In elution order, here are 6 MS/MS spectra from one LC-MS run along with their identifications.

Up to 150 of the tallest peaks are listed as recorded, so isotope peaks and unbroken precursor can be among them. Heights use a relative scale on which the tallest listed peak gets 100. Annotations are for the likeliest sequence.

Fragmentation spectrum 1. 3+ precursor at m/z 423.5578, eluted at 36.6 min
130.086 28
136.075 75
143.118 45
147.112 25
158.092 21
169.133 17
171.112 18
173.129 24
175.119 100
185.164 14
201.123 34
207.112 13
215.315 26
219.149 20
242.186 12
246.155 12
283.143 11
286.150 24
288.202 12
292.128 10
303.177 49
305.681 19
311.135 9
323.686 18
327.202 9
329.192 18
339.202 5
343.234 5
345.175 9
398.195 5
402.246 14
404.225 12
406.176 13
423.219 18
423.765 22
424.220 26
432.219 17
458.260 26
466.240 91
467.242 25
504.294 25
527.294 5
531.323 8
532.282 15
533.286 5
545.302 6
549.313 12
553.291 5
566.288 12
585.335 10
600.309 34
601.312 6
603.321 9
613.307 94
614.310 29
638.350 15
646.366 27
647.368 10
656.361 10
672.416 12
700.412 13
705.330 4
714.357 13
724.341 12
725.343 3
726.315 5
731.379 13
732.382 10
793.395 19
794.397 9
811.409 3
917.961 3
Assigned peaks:
* 175.119 = y1 +R
* 303.177 = y2 +Q
* 466.240 = y3 +Y
* 613.307 = y4 +F
* 714.357 = y5 +T
* 811.409 = y6 +P
* 242.186 = b2 +LK
* 343.234 = b3 +T
* 458.260 = b4 +D
* 656.361 = b6 +PT
* 158.092 = y1-NH3
* 286.150 = y2-NH3
* 793.395 = y6-H2O
* 638.350 = b6-H2O
* 292.128 = internal YQ
* 345.175 = internal KTD
* 136.075 = Imm-Y
* 467.242 = y3 isotope
* 614.310 = y4 isotope
* 794.397 = y6-H2O isotope
Likeliest peptide: LKTDPTFYQR (0.99)
Modifications: none; Mass error: -3.6 ppm; Bond coverage: 8 of 9

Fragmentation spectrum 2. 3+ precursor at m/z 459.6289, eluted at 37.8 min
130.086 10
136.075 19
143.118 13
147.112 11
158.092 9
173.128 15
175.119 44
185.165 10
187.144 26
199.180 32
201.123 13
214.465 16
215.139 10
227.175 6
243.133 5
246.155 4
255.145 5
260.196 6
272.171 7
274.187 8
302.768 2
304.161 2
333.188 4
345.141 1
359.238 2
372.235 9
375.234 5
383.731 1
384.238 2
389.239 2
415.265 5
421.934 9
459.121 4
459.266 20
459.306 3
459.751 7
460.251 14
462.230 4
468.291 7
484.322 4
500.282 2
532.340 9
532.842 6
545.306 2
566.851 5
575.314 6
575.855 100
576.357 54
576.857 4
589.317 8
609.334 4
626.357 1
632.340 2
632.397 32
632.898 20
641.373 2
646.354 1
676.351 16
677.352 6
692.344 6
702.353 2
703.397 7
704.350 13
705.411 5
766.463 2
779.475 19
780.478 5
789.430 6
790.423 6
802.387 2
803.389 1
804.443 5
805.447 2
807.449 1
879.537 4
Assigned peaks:
* 175.119 = y1 +R
* 272.171 = y2 +P
* 484.322 = y4 +VI
* 779.475 = y7 +PPT
* 468.291 = y8++ +R
* 532.340 = y9++ +K
* 575.855 = y10++ +S
* 384.238 = y10+++
* 632.397 = y11++ +L
* 421.934 = y11+++
* 227.175 = b2 +LL
* 158.092 = y1-NH3
* 255.145 = y2-NH3
* 566.851 = y10-H2O++
* 199.180 = a2
* 173.128 = internal LS-CO
* 201.123 = internal LS
* 372.235 = internal SKR
* 532.842 = y9++ isotope
* 576.357 = y10++ isotope
* 576.857 = y10++ 2nd isotope
* 632.898 = y11++ isotope
* 780.478 = y7 isotope
Likeliest peptide: LLSKRPPTVIPR (0.98)
Modifications: none; Mass error: -1.1 ppm; Bond coverage: 8 of 11

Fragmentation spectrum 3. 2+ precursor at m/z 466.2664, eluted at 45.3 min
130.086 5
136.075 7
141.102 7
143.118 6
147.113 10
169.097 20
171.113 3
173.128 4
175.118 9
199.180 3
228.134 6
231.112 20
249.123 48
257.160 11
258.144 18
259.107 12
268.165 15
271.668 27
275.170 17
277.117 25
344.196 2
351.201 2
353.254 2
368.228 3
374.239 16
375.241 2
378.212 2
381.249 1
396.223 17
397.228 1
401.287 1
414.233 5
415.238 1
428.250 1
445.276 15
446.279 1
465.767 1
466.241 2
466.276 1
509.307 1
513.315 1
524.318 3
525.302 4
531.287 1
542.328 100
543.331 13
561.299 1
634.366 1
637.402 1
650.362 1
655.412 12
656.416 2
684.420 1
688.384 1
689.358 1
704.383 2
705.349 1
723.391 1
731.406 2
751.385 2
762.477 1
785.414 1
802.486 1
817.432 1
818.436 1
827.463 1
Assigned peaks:
* 147.113 = y1 +K
* 275.170 = y2 +Q
* 374.239 = y3 +V
* 445.276 = y4 +A
* 542.328 = y5 +P
* 271.668 = y5++
* 655.412 = y6 +I
* 802.486 = y7 +F
* 277.117 = b2 +EF
* 785.414 = b7
* 130.086 = y1-NH3
* 257.160 = y2-H2O
* 258.144 = y2-NH3
* 428.250 = y4-NH3
* 525.302 = y5-NH3
* 259.107 = b2-H2O
* 249.123 = a2
* 141.102 = internal PA-CO
* 143.118 = internal AV-CO
* 169.097 = internal PA
* 171.113 = internal AV
* 228.134 = internal VQ
* 268.165 = internal PAV
* 381.249 = internal IPAV
* 396.223 = internal PAVQ
* 375.241 = y3 isotope
* 397.228 = internal PAVQ isotope
* 446.279 = y4 isotope
* 543.331 = y5 isotope
* 656.416 = y6 isotope
Likeliest peptide: EFIPAVQK (0.95)
Modifications: none; Mass error: +0.8 ppm; Bond coverage: 7 of 7

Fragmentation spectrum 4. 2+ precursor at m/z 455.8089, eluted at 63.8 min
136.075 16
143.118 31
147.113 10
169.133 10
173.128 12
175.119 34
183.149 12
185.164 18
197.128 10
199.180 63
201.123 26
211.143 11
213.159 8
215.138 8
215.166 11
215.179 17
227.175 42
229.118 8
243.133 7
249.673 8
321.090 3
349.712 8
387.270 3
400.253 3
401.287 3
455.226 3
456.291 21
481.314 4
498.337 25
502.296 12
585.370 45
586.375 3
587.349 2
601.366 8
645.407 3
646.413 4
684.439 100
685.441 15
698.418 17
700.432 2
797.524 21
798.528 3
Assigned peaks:
* 175.119 = y1 +R
* 401.287 = y3 +IL
* 498.337 = y4 +P
* 249.673 = y4++
* 585.370 = y5 +S
* 684.439 = y6 +V
* 797.524 = y7 +L
* 227.175 = b2 +IL
* 481.314 = y4-NH3
* 199.180 = a2
* 183.149 = internal PI-CO
* 185.164 = internal LV-CO
* 211.143 = internal PI
* 213.159 = internal LV
* 586.375 = y5 isotope
* 685.441 = y6 isotope
* 798.528 = y7 isotope
Likeliest peptide: ILVSPILR (0.95)
Modifications: none; Mass error: +2.3 ppm; Bond coverage: 6 of 7

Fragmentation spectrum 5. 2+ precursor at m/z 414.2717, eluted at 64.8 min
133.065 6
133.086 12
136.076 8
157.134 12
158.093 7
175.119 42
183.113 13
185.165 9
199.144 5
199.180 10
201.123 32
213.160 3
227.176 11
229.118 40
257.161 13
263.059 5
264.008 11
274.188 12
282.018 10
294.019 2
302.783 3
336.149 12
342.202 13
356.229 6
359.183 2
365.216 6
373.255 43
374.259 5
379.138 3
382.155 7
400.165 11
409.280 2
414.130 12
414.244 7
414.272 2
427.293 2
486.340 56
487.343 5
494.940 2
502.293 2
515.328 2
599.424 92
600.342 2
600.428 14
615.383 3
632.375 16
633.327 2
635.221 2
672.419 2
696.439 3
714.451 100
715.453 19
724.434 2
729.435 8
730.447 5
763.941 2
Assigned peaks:
* 175.119 = y1 +R
* 274.188 = y2 +V
* 373.255 = y3 +V
* 486.340 = y4 +L
* 599.424 = y5 +L
* 714.451 = y6 +D
* 229.118 = b2 +ID
* 342.202 = b3 +L
* 158.093 = y1-NH3
* 257.161 = y2-NH3
* 356.229 = y3-NH3
* 696.439 = y6-H2O
* 201.123 = a2
* 414.272 = precursor++
* 185.165 = internal LV-CO
* 199.144 = internal VV
* 199.180 = internal LL-CO
* 213.160 = internal LV
* 227.176 = internal LL
* 374.259 = y3 isotope
* 487.343 = y4 isotope
* 600.428 = y5 isotope
* 715.453 = y6 isotope
Likeliest peptide: IDLLVVR (0.98)
Modifications: none; Mass error: +1.5 ppm; Bond coverage: 6 of 6

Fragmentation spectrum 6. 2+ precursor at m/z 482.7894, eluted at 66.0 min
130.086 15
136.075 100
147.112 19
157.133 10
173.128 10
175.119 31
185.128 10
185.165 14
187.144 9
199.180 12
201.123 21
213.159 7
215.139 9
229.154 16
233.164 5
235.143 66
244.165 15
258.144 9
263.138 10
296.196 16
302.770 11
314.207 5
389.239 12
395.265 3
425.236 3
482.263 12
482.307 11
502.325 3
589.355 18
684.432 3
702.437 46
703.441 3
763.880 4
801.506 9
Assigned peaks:
* 147.112 = y1 +K
* 389.239 = y3 +LE
* 502.325 = y4 +I
* 589.355 = y5 +S
* 702.437 = y6 +L
* 801.506 = y7 +V
* 263.138 = b2 +YV
* 130.086 = y1-NH3
* 258.144 = y2-H2O
* 684.432 = y6-H2O
* 235.143 = a2
* 173.128 = internal LS-CO
* 185.165 = internal VL-CO
* 201.123 = internal LS
* 213.159 = internal VL
* 296.196 = internal LSI-H2O
* 314.207 = internal LSI
* 136.075 = Imm-Y
* 703.441 = y6 isotope
Likeliest peptide: YVLSILEK (0.98)
Modifications: none; Mass error: +0.2 ppm; Bond coverage: 6 of 7

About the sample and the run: Proteolysis was carried out with trypsin. MS used: Q Exactive.